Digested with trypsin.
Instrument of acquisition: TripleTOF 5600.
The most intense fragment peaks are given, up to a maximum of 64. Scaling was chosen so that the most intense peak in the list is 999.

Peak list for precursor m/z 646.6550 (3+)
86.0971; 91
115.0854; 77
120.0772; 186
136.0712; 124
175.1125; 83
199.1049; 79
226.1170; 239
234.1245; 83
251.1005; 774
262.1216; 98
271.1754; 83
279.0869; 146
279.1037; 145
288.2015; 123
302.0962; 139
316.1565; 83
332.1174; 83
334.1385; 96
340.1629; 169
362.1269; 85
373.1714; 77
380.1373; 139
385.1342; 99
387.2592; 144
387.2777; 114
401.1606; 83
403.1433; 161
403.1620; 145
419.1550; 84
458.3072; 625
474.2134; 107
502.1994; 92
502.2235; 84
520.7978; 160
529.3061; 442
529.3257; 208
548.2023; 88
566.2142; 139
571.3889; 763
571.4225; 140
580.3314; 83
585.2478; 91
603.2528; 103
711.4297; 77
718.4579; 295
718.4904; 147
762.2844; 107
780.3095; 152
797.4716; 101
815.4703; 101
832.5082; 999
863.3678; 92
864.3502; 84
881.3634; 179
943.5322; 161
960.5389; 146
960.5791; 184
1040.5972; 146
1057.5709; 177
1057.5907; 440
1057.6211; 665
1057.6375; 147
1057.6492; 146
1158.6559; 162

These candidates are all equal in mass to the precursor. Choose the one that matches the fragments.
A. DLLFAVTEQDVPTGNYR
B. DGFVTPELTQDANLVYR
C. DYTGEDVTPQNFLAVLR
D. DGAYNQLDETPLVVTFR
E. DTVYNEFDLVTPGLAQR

Answer: C, DYTGEDVTPQNFLAVLR. Per candidate, the matched b and y ions number 0 for A, 0 for B, 13 for C, 0 for D and 1 for E.

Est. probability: 0.99
Marked peaks: 288.2015 -> y2 +LR | 387.2777 -> y3 +V | 458.3072 -> y4 +A | 571.3889 -> y5 +L | 718.4579 -> y6 +F | 832.5082 -> y7 +N | 960.5791 -> y8 +Q | 1057.6211 -> y9 +P | 529.3061 -> y9++ | 1158.6559 -> y10 +T | 279.1037 -> b2 +DY | 566.2142 -> b5 +TGE | 780.3095 -> b7 +DV | 881.3634 -> b8 +T | 271.1754 -> y2-NH3 | 815.4703 -> y7-NH3 | 943.5322 -> y8-NH3 | 1040.5972 -> y9-NH3 | 520.7978 -> y9-NH3++ | 419.1550 -> b4-H2O | 548.2023 -> b5-H2O | 762.2844 -> b7-H2O | 251.1005 -> a2 | 234.1245 -> internal NF-CO | 262.1216 -> internal NF | 340.1629 -> internal PQN | 86.0971 -> immonium L/I